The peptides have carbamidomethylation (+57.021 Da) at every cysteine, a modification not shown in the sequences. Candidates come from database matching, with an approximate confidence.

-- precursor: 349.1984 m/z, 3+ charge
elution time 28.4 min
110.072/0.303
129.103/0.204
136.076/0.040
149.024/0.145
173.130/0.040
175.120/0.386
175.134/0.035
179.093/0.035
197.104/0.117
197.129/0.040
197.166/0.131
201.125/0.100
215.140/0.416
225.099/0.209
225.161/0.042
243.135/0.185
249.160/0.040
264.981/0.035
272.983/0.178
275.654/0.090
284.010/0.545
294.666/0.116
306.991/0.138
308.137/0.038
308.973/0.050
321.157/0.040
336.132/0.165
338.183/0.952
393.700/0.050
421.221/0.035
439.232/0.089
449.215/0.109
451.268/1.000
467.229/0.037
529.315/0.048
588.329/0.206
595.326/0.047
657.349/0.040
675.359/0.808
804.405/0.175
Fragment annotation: 110.072 immonium H, 136.076 immonium Y, 175.120 y_1, 197.104 SH-CO internal, 215.140 LE-CO internal, 225.099 SH internal, 225.161 b_2-NH3, 243.135 LE internal, 294.666 y_4^2, 321.157 y_2-NH3, 338.183 y_2, 393.700 y_6-H2O^2, 451.268 y_3, 467.229 LESH internal, 588.329 y_4, 595.326 b_5, 657.349 y_5-H2O, 675.359 y_5, 804.405 y_6
Sequence: KLESHLYR
How sure: near certain
Runners-up: none found
Modified residues: none | Elemental formula: C47H76N14O13 | Theoretical neutral mass: 1044.5716 Da | Precursor error: +1.7 ppm | From protein: Bromodomain and PHD finger-containing protein 3 (BRPF3, Q9ULD4) | Protein positions: 642-649 | Precursor neutral mass: 1044.573 Da | Residues the ladder does not order: K1-L2

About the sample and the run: Material from Homo sapiens was analysed. Digestion of the proteins employed trypsin. Peptides were fragmented with HCD.